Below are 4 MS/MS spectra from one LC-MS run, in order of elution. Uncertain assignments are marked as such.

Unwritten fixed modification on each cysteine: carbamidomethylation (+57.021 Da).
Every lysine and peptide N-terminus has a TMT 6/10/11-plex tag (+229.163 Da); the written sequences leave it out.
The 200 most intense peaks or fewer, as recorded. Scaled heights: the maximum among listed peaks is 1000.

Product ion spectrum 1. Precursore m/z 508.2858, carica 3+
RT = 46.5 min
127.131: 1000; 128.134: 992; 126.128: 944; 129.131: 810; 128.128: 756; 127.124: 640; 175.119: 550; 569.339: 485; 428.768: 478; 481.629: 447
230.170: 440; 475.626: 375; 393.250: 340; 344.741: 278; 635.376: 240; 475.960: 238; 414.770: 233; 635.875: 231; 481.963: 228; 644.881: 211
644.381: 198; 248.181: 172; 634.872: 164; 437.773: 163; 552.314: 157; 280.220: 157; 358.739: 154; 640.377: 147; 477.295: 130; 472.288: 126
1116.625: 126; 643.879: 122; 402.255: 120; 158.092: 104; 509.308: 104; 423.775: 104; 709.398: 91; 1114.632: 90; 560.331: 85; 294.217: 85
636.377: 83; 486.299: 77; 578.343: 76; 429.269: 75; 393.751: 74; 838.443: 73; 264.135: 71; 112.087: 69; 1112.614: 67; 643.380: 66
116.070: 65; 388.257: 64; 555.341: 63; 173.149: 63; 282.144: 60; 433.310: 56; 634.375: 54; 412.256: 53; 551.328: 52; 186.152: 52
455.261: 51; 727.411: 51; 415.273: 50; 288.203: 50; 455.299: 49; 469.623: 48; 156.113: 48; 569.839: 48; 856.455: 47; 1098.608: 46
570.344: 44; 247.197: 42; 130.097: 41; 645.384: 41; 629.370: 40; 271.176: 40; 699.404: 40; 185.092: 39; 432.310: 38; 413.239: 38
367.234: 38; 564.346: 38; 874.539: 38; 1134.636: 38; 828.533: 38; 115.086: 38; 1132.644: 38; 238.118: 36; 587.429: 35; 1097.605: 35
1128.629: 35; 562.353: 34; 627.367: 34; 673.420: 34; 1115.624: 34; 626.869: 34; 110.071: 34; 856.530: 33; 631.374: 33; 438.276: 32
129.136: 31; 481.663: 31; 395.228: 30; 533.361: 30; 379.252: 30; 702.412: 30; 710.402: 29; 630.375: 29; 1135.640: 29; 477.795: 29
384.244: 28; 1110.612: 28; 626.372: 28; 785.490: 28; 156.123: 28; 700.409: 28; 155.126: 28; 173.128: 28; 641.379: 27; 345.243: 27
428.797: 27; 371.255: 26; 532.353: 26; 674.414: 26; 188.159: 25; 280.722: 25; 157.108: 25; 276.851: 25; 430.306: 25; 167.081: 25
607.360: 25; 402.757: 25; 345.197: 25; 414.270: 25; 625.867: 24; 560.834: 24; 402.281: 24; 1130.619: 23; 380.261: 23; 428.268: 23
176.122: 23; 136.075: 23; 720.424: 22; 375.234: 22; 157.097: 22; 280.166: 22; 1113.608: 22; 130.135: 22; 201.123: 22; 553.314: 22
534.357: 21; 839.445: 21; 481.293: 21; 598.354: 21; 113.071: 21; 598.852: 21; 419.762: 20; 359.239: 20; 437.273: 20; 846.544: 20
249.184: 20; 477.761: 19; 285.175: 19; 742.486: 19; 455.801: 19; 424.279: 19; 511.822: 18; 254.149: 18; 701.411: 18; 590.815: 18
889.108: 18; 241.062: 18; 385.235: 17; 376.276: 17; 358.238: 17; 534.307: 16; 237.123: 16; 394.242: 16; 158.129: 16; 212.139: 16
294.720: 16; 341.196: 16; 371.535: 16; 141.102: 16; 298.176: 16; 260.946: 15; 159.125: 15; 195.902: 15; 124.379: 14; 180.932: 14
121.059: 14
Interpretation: KES(ph)APPSLR
Match confidence: 0.99
Protein: Histone deacetylase 7 (HDAC7, Q8WUI4)
Fragment matches:
112.087: immonium R-NH3
126.128: tag reporter
127.124: tag reporter
127.131: tag reporter
128.128: tag reporter
128.134: tag reporter
129.131: tag reporter
129.136: tag reporter
130.135: tag reporter
157.108: y1-H2O
158.092: y1-NH3
175.119: y1
176.122: y1 isotope
230.170: tag ion
264.135: int(PPS-H2O)
271.176: y2-NH3
280.166: int(PSL-H2O)
282.144: int(PPS)
285.175: y5^2+
288.203: y2
294.217: b1^2+
294.720: b1^2+ isotope
298.176: int(PSL)
358.739: b2^2+
359.239: b2^2+ isotope
375.234: y3
393.250: b3-H3PO4^2+
393.751: b3-H3PO4^2+ isotope
395.228: int(PPSL)
428.768: b4-H3PO4^2+
429.269: b4-H3PO4^2+ isotope
455.261: y4-NH3
472.288: y4
475.626: parent-H3PO4^3+
475.960: parent-H3PO4^3+ isotope
477.295: b5-H3PO4^2+
477.761: b4^2+
477.795: b5-H3PO4^2+ isotope
551.328: y5-H2O
552.314: y5-NH3
553.314: y5-NH3 isotope
569.339: y5
570.344: y5 isotope
587.429: b1
640.377: y6
641.379: y6 isotope
709.398: y7-H3PO4
710.402: y7-H3PO4 isotope
785.490: b3-H3PO4
838.443: y8-H3PO4
839.445: y8-H3PO4 isotope
856.530: b4-H3PO4

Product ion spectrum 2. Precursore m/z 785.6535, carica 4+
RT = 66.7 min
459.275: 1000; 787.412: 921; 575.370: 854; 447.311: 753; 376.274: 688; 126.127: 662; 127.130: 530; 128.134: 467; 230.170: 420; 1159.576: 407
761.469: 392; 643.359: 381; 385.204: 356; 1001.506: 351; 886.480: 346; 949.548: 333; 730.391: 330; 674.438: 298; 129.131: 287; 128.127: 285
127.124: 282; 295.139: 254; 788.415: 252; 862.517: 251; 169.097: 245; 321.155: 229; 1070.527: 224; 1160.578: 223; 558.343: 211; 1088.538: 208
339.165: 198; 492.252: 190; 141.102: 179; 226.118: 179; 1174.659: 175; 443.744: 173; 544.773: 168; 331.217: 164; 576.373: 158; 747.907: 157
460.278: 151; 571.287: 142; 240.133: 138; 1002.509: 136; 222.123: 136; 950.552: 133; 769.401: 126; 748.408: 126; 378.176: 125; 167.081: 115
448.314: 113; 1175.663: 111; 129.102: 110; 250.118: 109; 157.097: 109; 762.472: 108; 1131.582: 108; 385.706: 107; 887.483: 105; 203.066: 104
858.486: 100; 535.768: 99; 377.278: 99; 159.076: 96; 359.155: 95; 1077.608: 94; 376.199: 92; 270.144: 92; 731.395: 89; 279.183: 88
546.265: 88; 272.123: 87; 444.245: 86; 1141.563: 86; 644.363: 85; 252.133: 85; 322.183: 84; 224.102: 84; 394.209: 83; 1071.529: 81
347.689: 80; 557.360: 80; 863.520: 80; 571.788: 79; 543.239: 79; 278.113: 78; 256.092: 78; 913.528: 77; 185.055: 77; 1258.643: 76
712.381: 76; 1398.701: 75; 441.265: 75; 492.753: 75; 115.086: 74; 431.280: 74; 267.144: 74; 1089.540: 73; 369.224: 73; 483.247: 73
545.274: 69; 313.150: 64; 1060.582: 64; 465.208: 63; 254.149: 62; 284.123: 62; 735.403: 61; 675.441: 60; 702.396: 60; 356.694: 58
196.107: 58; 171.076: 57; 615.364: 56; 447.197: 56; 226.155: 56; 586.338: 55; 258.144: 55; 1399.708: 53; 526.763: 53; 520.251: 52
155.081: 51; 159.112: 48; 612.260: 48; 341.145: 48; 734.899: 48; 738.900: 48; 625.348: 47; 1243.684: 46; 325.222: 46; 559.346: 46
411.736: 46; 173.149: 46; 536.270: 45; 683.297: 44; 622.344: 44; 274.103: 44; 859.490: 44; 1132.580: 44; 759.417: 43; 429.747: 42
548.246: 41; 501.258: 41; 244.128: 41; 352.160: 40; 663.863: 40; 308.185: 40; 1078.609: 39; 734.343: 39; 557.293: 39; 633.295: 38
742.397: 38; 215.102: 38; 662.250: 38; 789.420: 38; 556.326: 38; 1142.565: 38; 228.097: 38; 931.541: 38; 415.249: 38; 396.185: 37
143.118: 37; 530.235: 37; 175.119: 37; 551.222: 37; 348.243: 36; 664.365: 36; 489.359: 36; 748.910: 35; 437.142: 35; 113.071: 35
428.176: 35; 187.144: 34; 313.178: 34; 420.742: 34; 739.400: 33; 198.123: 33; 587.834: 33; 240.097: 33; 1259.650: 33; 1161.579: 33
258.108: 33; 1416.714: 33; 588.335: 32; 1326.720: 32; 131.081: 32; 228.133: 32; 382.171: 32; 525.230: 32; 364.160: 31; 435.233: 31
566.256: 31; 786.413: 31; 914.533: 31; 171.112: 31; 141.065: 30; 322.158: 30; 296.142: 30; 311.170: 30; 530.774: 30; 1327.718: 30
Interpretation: TQPSSGVDSAVGTLPATS(ph)PQSTSVQAK
Match confidence: 0.75
Alternative assignments: TQPSSGVDSAVGT(ph)LPATSPQSTSVQAK (0.15); TQPSSGVDSAVGTLPAT(ph)SPQSTSVQAK (0.05)
Protein: Treacle protein (TCOF1, Q13428)
Fragment matches for the leading candidate:
126.127: tag reporter
127.124: tag reporter
127.130: tag reporter
128.127: tag reporter
128.134: tag reporter
129.102: int(GV-CO)
129.131: tag reporter
131.081: int(SA-CO)
141.065: int(SA-H2O)
141.102: int(PA-CO)
143.118: int(AV-CO)
157.097: int(GV)
159.076: int(SA)
169.097: int(PA)
171.112: int(AV)
185.055: int(DS-H2O)
198.123: int(QP-CO)
203.066: int(DS)
215.102: int(VD)
226.118: int(QP)
228.133: int(VQ)
230.170: tag ion
240.133: int(SAV-H2O)
244.128: int(SGV)
252.133: int(PAT-H2O)
256.092: int(DSA-H2O)
258.144: int(SAV)
270.144: int(PAT)
272.123: int(PSS)
274.103: int(DSA)
295.139: int(QPS-H2O)
296.142: int(QPS-H2O) isotope
313.150: int(QPS)
331.217: b1
359.155: int(SGVD)
376.274: y1
377.278: y1 isotope
431.280: a2
437.142: int(PATS(ph))
441.265: b2-H2O
447.311: y2
448.314: y2 isotope
459.275: b2
460.278: b2 isotope
543.239: int(PSSGVD)
556.326: b3
557.360: y3-H2O
558.343: y3-NH3
559.346: y3-NH3 isotope
575.370: y3
576.373: y3 isotope
587.834: y9^2+
588.335: y9^2+ isotope
615.364: a4
622.344: y10-H3PO4^2+
625.348: b4-H2O
643.359: b4
644.363: b4 isotope
662.250: int(PATS(ph)PQ)
674.438: y4
675.441: y4 isotope
702.396: a5
712.381: b5-H2O
730.391: b5
731.395: b5 isotope
759.417: a6
761.469: y5
762.472: y5 isotope
769.401: b6-H2O
787.412: b6
788.415: b6 isotope
789.420: b6 2nd isotope
858.486: a7
859.490: a7 isotope
862.517: y6
863.520: y6 isotope
886.480: b7
887.483: b7 isotope
931.541: y7-H2O
949.548: y7
950.552: y7 isotope
1001.506: b8
1002.509: b8 isotope
1060.582: y8-NH3
1070.527: b9-H2O
1071.529: b9-H2O isotope
1077.608: y8
1078.609: y8 isotope
1088.538: b9
1089.540: b9 isotope
1131.582: a10
1132.580: a10 isotope
1141.563: b10-H2O
1142.565: b10-H2O isotope
1159.576: b10
1160.578: b10 isotope
1161.579: b10 2nd isotope
1174.659: y9
1175.663: y9 isotope
1243.684: y10-H3PO4
1258.643: b11
1259.650: b11 isotope
1398.701: b13-H2O
1399.708: b13-H2O isotope
1416.714: b13

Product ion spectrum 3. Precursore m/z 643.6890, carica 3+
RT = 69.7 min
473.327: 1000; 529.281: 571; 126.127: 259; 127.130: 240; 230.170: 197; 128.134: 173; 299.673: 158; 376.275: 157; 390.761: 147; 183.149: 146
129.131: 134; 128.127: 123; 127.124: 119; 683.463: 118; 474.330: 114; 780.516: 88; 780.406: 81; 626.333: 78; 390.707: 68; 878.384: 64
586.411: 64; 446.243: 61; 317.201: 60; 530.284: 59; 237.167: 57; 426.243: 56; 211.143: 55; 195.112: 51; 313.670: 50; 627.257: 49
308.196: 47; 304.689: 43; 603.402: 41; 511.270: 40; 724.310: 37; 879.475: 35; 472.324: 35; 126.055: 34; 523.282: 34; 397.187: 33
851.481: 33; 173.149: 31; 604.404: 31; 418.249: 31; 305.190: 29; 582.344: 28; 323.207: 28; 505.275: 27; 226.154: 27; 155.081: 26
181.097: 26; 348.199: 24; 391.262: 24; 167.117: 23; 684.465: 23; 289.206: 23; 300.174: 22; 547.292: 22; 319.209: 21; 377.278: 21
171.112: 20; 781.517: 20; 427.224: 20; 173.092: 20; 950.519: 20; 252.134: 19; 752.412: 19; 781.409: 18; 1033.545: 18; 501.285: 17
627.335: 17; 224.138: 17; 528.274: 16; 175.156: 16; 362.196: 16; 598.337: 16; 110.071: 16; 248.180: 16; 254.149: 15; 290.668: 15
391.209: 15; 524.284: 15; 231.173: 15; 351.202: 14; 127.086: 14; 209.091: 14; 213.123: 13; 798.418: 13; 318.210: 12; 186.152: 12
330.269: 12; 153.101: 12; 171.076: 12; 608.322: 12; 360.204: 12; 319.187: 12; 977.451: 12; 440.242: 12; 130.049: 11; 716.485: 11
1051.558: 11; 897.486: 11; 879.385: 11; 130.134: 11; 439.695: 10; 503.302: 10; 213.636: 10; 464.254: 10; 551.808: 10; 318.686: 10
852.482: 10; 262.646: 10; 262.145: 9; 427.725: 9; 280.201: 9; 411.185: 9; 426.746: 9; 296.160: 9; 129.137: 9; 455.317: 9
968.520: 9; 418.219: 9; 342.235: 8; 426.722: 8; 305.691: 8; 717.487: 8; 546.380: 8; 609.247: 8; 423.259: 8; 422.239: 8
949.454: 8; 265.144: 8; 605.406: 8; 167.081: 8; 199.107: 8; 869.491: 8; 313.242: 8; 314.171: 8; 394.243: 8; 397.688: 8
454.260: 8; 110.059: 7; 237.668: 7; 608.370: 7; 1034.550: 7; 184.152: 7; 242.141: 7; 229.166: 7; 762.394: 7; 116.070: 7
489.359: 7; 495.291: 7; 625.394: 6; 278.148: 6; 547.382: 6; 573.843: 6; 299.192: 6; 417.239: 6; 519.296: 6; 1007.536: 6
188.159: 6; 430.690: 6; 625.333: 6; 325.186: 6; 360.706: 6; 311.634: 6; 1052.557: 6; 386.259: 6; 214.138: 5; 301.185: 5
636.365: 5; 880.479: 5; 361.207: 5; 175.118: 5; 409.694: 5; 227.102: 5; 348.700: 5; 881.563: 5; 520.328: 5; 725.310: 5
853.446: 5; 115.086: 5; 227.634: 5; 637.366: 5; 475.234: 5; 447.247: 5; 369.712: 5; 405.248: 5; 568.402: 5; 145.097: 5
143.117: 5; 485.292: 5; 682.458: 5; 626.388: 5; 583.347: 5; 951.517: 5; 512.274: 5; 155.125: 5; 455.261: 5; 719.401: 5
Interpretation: VGS(ph)PGPHAHPPLPK
Match confidence: 0.85
Protein: Proline-rich protein 23A (PRR23A, A6NEV1)
Fragment matches:
110.071: immonium H
126.127: tag reporter
127.124: tag reporter
127.130: tag reporter
128.127: tag reporter
128.134: tag reporter
129.131: tag reporter
129.137: tag reporter
130.134: tag reporter
230.170: tag ion
231.173: tag ion isotope
237.167: y2^2+
237.668: y2^2+ isotope
252.134: int(PGP)
308.196: int(PPL)
342.235: y4^2+
376.275: y1
377.278: y1 isotope
386.259: b2
390.761: y5^2+
391.262: y5^2+ isotope
405.248: int(PPLP)
422.239: b7-H3PO4^2+
455.317: y2-H2O
473.327: y2
474.330: y2 isotope
568.402: y3-H2O
586.411: y3
683.463: y4
684.465: y4 isotope
780.516: y5
781.517: y5 isotope
1051.558: b9-H3PO4
1052.557: b9-H3PO4 isotope

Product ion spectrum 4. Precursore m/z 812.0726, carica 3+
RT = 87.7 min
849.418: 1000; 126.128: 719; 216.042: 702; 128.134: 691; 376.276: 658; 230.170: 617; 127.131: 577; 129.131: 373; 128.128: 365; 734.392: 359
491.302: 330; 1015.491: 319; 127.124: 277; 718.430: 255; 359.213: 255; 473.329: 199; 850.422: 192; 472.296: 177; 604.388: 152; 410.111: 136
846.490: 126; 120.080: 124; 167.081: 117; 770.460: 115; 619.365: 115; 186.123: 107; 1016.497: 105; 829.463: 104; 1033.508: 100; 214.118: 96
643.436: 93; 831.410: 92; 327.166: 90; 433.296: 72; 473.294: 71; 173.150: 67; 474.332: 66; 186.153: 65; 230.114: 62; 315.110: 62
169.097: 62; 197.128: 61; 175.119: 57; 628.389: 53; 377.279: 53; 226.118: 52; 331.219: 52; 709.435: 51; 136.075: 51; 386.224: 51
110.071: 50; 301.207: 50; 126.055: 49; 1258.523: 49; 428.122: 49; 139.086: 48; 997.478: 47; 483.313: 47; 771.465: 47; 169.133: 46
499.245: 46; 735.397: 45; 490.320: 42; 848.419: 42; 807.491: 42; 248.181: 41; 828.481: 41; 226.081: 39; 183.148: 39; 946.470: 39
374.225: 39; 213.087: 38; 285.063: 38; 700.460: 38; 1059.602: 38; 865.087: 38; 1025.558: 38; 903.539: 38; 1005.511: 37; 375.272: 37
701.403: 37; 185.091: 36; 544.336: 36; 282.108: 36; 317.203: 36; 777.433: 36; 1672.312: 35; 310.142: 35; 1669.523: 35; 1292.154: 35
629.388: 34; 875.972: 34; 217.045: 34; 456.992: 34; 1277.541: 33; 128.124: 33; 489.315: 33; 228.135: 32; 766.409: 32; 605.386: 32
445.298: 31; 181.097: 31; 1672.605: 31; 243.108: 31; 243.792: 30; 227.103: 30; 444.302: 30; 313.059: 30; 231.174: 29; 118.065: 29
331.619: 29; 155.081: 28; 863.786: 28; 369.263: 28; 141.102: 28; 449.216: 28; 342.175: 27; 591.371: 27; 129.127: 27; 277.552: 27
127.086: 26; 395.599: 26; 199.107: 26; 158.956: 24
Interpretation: ELFDDPSY(ph)VNVQNLDK
Match confidence: 0.90
Alternative assignments: ELFDDPS(ph)YVNVQNLDK (0.05)
Protein: SHC-transforming protein 1 (SHC1, P29353)
Fragment matches for the leading candidate:
120.080: immonium F
126.128: tag reporter
127.124: tag reporter
127.131: tag reporter
128.124: tag reporter
128.128: tag reporter
128.134: tag reporter
129.127: tag reporter
129.131: tag reporter
136.075: immonium Y
167.081: int(PS-H2O)
185.091: int(PS)
186.123: int(VN-CO)
213.087: int(DP)
214.118: int(VN)
216.042: immonium Y(ph)
217.045: immonium Y(ph) isotope
228.135: int(VQ)
230.170: tag ion
231.174: tag ion isotope
243.108: int(QN)
331.219: a1
342.175: int(NVQ)
359.213: b1
376.276: y1
377.279: y1 isotope
410.111: int(PSY(ph)-H2O)
428.122: int(PSY(ph))
444.302: a2
472.296: b2
473.294: y2-H2O
491.302: y2
591.371: a3
604.388: y3
605.386: y3 isotope
619.365: b3
701.403: y4-NH3
718.430: y4
734.392: b4
735.397: b4 isotope
828.481: y5-H2O
829.463: y5-NH3
831.410: b5-H2O
846.490: y5
849.418: b5
850.422: b5 isotope
946.470: b6
1005.511: a7
1015.491: b7-H2O
1016.497: b7-H2O isotope
1033.508: b7
1059.602: y7
1258.523: b8-H2O

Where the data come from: The sample comes from Homo sapiens. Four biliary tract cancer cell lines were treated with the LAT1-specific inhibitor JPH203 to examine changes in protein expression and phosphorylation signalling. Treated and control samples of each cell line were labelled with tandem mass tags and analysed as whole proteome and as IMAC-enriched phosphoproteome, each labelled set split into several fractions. Sample conditions: strain: HuCCT1; material: biliary tract cancer cells; extract: IMAC phosphopeptide enrichment. The protease used was trypsin. The instrument was Q Exactive.